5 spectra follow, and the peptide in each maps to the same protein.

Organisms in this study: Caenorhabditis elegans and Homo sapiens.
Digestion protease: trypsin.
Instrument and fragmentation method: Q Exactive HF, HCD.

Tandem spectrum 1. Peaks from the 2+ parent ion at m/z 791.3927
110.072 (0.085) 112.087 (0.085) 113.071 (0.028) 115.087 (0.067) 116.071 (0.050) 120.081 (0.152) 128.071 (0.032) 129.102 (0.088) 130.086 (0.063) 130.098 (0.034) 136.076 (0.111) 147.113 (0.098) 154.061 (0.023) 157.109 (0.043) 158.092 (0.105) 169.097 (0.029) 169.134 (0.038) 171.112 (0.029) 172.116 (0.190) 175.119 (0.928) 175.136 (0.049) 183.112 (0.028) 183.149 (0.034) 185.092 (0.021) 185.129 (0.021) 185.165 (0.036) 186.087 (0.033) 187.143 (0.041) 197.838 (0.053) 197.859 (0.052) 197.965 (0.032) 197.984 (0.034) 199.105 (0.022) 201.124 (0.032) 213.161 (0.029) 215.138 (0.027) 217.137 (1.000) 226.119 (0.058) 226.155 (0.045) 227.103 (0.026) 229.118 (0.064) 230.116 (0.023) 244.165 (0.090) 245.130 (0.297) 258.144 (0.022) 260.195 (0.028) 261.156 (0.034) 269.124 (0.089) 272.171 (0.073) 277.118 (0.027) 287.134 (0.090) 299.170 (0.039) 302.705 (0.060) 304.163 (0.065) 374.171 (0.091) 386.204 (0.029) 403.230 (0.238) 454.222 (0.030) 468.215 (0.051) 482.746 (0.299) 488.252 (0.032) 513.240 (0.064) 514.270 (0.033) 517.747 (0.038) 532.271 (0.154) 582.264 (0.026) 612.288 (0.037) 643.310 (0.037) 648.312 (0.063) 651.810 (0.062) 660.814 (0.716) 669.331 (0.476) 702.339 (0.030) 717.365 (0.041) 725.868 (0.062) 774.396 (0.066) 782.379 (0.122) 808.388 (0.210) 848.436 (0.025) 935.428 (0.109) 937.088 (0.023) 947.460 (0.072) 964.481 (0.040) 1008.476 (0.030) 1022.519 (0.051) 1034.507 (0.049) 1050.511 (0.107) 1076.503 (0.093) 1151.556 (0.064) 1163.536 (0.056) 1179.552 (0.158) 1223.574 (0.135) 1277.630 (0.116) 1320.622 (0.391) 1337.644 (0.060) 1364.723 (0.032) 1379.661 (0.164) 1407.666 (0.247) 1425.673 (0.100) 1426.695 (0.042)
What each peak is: 175.119 = y1 +R, 304.163 = y2 +E, 403.230 = y3 +V, 532.271 = y4 +E, 808.388 = y6 +FE, 964.481 = y7 +R, 482.746 = y7²⁺, 1337.644 = y10 +PFE, 669.331 = y10²⁺, 725.868 = y11²⁺ +L, 245.130 = b2 +ML, 774.396 = b6, 1050.511 = b8 +FE, 1179.552 = b9 +E, 1407.666 = b11 +VE, 157.109 = y1-H2O, 158.092 = y1-NH3, 287.134 = y2-NH3, 386.204 = y3-NH3, 514.270 = y4-H2O, 643.310 = y5-H2O, 947.460 = y7-NH3, 1076.503 = y8-NH3, 1223.574 = y9-NH3, 612.288 = y9-NH3²⁺, 1320.622 = y10-NH3, 660.814 = y10-NH3²⁺, 717.365 = y11-NH3²⁺, 217.137 = a2, 1022.519 = a8, 1151.556 = a9, 1379.661 = a11, 782.379 = parent-H2O²⁺, 201.124 = internal EV-CO, 229.118 = internal EV, 277.118 = internal FE, 374.171 = internal PFE, 112.087 = imm. R-NH3, 120.081 = imm. F
Proposed sequence: MLPFERFEEVER (prob. 0.99)

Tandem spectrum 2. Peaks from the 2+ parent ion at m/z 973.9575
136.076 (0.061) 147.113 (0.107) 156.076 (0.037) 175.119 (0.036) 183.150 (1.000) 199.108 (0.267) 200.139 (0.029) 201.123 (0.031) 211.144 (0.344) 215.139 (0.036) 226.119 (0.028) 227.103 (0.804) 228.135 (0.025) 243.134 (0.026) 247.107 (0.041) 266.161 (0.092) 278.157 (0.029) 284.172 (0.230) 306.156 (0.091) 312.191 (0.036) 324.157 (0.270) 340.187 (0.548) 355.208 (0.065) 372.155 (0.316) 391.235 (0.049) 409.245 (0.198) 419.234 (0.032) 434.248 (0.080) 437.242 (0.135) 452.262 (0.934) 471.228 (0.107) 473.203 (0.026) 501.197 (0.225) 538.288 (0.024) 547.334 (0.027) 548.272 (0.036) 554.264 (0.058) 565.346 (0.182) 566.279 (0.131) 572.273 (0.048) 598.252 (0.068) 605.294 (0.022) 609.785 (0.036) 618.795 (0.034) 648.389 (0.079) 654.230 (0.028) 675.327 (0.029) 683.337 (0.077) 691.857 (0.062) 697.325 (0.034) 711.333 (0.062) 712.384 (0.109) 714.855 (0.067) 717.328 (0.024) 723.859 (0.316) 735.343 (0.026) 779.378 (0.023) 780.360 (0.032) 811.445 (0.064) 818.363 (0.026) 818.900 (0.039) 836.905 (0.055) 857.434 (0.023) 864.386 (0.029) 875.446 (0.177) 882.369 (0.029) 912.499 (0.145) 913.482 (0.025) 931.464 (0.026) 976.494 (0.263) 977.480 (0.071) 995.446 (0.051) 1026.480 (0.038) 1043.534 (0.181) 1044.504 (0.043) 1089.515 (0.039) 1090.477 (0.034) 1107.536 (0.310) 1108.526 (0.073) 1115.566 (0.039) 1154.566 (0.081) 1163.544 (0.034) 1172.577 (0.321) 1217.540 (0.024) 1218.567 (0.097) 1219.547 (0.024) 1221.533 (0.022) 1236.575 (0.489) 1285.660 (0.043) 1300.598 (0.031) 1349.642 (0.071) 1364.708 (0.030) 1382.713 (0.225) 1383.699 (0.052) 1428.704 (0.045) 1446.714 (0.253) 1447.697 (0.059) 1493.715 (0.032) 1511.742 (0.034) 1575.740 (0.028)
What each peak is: 147.113 = y1 +K, 284.172 = y2 +H, 355.208 = y3 +A, 452.262 = y4 +P, 565.346 = y5 +L, 712.384 = y6 +M[+15.9949], 875.446 = y7 +Y, 976.494 = y8 +T, 1107.536 = y9 +M, 554.264 = y9²⁺, 1236.575 = y10 +E, 618.795 = y10²⁺, 1349.642 = y11 +I, 675.327 = y11²⁺, 1446.714 = y12 +P, 723.859 = y12²⁺, 1575.740 = y13 +E, 836.905 = y14²⁺ +P, 372.155 = b3 +[-17.0265]-QYP, 501.197 = b4 +E, 598.252 = b5 +P, 711.333 = b6 +I, 266.161 = y2-H2O, 434.248 = y4-H2O, 811.445 = y7-CH4SO, 912.499 = y8-CH4SO, 1043.534 = y9-CH4SO, 1089.515 = y9-H2O, 1172.577 = y10-CH4SO, 1218.567 = y10-H2O, 1219.547 = y10-NH3, 609.785 = y10-H2O²⁺, 1285.660 = y11-CH4SO, 1382.713 = y12-CH4SO, 1428.704 = y12-H2O, 691.857 = y12-CH4SO²⁺, 714.855 = y12-H2O²⁺, 779.378 = y13-H2O²⁺, 247.107 = a2, 473.203 = a4, 683.337 = a6, 183.150 = internal PI-CO, 199.108 = internal PE-CO, 211.144 = internal PI, 215.139 = internal IE-CO, 227.103 = internal PE, 243.134 = internal IE, 306.156 = internal PAH, 324.157 = internal PEP, 340.187 = internal EPI, 437.242 = internal PEPI, 471.228 = internal PIEM, 566.279 = internal PEPIE, 572.273 = internal PIEMT, 697.325 = internal PEPIEM, 735.343 = internal PIEMTY, 136.076 = imm. Y
Proposed sequence: [-17.0265]-QYPEPIEMTYM[+15.9949]LPAHK (prob. 0.99)

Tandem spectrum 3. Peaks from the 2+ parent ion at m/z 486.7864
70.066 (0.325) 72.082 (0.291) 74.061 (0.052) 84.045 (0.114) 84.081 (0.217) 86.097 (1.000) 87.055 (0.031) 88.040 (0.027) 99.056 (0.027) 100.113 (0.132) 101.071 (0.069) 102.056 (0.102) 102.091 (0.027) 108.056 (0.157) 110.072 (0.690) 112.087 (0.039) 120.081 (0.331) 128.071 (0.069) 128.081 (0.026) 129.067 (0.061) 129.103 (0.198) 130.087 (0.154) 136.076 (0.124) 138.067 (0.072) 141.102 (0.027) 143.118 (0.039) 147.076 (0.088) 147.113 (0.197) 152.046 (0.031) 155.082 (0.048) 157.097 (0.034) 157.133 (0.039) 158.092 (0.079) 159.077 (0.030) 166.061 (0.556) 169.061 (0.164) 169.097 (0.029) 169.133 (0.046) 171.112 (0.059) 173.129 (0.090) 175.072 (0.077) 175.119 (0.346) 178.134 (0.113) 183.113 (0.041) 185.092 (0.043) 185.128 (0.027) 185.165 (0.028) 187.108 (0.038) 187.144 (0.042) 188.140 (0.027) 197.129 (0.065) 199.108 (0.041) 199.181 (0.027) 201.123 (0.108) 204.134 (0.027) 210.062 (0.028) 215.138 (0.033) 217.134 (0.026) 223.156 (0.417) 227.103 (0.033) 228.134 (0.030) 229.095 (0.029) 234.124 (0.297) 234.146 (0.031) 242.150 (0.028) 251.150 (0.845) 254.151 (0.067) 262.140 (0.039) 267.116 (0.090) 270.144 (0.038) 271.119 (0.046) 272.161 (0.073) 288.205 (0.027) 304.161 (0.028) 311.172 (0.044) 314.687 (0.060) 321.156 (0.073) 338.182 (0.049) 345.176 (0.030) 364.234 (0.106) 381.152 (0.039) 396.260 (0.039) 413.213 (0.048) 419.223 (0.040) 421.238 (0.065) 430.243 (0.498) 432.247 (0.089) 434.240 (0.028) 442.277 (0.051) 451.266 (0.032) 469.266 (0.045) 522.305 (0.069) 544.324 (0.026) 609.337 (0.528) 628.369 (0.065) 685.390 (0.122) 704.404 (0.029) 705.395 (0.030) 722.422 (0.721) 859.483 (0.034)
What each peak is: 175.119 = y1 +R, 338.182 = y2 +Y, 609.337 = y5 +SAL, 722.422 = y6 +L, 859.483 = y7 +H, 430.243 = y7²⁺, 251.150 = b2 +IH, 364.234 = b3 +L, 451.266 = b4 +S, 522.305 = b5 +A, 158.092 = y1-NH3, 321.156 = y2-NH3, 434.240 = y3-NH3, 704.404 = y6-H2O, 705.395 = y6-NH3, 421.238 = y7-H2O²⁺, 217.134 = b4-H2O²⁺, 223.156 = a2, 157.133 = internal AL-CO, 159.077 = internal SA, 173.129 = internal LS-CO, 183.113 = internal LS-H2O, 185.128 = internal AL, 201.123 = internal LS, 254.151 = internal LSA-H2O, 272.161 = internal LSA, 86.097 = imm. L/I, 110.072 = imm. H, 112.087 = imm. R-NH3, 136.076 = imm. Y
Proposed sequence: IHLSALYR (prob. 0.99)

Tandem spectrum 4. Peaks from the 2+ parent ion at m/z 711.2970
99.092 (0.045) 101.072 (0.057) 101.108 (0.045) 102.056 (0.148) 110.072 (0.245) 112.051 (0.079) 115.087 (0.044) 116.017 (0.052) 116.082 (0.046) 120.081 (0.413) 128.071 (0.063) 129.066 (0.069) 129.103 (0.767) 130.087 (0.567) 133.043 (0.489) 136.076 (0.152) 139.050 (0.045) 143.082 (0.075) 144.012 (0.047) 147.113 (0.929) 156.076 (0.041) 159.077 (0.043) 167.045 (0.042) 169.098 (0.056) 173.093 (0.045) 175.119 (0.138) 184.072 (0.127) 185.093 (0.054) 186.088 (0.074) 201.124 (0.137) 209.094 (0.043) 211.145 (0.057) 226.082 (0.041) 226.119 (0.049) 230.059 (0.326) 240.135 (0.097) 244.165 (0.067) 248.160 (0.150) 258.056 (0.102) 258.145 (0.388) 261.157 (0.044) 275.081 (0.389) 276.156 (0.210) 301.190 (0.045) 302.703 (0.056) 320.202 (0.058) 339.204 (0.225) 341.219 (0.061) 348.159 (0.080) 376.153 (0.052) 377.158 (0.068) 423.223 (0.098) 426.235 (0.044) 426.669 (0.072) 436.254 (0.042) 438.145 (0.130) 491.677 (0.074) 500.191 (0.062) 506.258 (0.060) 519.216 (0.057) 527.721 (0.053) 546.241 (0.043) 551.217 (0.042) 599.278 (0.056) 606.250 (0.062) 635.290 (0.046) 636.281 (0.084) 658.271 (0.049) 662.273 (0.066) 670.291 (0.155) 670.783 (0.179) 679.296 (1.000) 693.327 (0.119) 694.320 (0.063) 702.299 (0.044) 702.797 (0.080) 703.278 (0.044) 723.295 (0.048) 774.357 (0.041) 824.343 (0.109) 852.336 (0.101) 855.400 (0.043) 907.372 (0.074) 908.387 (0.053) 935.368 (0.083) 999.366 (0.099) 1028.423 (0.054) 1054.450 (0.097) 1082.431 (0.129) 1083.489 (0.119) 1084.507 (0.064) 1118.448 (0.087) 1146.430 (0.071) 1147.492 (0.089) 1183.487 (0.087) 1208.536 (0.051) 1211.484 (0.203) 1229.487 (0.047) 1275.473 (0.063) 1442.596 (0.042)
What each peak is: 147.113 = y1 +K, 276.156 = y2 +E, 423.223 = y3 +F, 855.400 = y6 +REM[+15.9949], 1147.492 = y8 +YE, 275.081 = b2 +C[+57.0215]N, 438.145 = b3 +Y, 723.295 = b5 +ER, 852.336 = b6 +E, 426.669 = b6²⁺, 999.366 = b7 +M[+15.9949], 500.191 = b7²⁺, 1146.430 = b8 +F, 1275.473 = b9 +E, 129.103 = y1-H2O, 130.087 = y1-NH3, 258.145 = y2-H2O, 506.258 = y4-CH4SO, 258.056 = b2-NH3, 935.368 = b7-CH4SO, 491.677 = b7-NH3²⁺, 1082.431 = b8-CH4SO, 1211.484 = b9-CH4SO, 133.043 = a1, 1118.448 = a8, 679.296 = parent-CH4SO²⁺, 702.299 = parent-H2O²⁺, 101.108 = imm. K, 102.056 = imm. E, 120.081 = imm. F, 136.076 = imm. Y
Proposed sequence: C[+57.0215]NYEREM[+15.9949]FEK (prob. 0.99)

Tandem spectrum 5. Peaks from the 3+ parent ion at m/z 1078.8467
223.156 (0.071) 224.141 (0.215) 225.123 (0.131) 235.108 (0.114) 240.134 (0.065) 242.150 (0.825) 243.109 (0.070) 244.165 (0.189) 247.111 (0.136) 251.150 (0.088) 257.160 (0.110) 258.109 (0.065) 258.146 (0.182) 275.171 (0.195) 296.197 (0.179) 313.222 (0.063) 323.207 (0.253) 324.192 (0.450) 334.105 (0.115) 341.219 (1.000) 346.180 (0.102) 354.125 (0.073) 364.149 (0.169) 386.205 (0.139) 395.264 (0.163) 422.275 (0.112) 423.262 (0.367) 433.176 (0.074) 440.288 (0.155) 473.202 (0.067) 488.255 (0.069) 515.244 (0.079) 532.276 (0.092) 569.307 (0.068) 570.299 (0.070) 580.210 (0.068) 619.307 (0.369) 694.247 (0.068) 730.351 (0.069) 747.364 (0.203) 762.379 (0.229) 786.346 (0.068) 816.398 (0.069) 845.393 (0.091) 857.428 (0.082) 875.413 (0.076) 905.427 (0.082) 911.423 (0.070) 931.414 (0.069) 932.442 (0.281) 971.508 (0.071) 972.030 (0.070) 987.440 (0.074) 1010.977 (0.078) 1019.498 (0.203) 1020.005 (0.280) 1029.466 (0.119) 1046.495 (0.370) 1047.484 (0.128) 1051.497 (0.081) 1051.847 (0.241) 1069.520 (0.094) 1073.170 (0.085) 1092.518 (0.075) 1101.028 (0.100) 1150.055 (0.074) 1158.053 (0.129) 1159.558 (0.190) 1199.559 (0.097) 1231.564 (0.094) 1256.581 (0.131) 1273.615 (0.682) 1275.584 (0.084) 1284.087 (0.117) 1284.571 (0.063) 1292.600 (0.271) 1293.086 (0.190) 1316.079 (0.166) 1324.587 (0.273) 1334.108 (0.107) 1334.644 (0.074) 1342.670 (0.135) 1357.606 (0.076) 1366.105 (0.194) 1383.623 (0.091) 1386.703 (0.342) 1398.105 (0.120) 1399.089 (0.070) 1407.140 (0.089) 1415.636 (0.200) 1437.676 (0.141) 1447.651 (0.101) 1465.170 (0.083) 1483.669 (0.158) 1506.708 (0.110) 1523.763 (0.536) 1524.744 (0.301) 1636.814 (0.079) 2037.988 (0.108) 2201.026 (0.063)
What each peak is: 275.171 = y2 +QK, 532.276 = y4 +QE, 619.307 = y5 +S, 747.364 = y6 +Q, 875.413 = y7 +Q, 932.442 = y8 +G, 1046.495 = y9 +N, 1159.558 = y10 +I, 1273.615 = y11 +N, 1386.703 = y12 +I, 1523.763 = y13 +H, 762.379 = y13²⁺, 1636.814 = y14 +I, 2037.988 = y18, 1019.498 = y18²⁺, 2201.026 = y19 +Y, 1101.028 = y19²⁺, 1158.053 = y20²⁺ +N, 1231.564 = y21²⁺ +M[+15.9949], 1324.587 = y23²⁺ +GE, 1398.105 = y24²⁺ +M[+15.9949], 1447.651 = y25²⁺ +V, 242.150 = b2 +QL, 341.219 = b3 +V, 440.288 = b4 +V, 257.160 = y2-H2O, 258.146 = y2-NH3, 386.205 = y3-H2O, 515.244 = y4-NH3, 730.351 = y6-NH3, 857.428 = y7-H2O, 1029.466 = y9-NH3, 1256.581 = y11-NH3, 1506.708 = y13-NH3, 1010.977 = y18-NH3²⁺, 1092.518 = y19-NH3²⁺, 1292.600 = y23-CH4SO²⁺, 1316.079 = y23-NH3²⁺, 224.141 = b2-H2O, 225.123 = b2-NH3, 323.207 = b3-H2O, 324.192 = b3-NH3, 422.275 = b4-H2O, 423.262 = b4-NH3, 569.307 = b5-H2O, 570.299 = b5-NH3, 1407.140 = b25-H2O²⁺, 313.222 = a3, 1073.170 = parent-NH3³⁺, 223.156 = internal IH-CO, 247.111 = internal VM[+15.9949], 251.150 = internal IH, 258.109 = internal QE, 334.105 = internal M[+15.9949]GE, 346.180 = internal VVM[+15.9949], 433.176 = internal VM[+15.9949]GE, 1020.005 = y18²⁺ isotope
Proposed sequence: QLVVM[+15.9949]GEM[+15.9949]NYGENTIHININGQQSQEQK (prob. 0.99)

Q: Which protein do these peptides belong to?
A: Vitellogenin-6 (vit-6, P18948, Caenorhabditis elegans).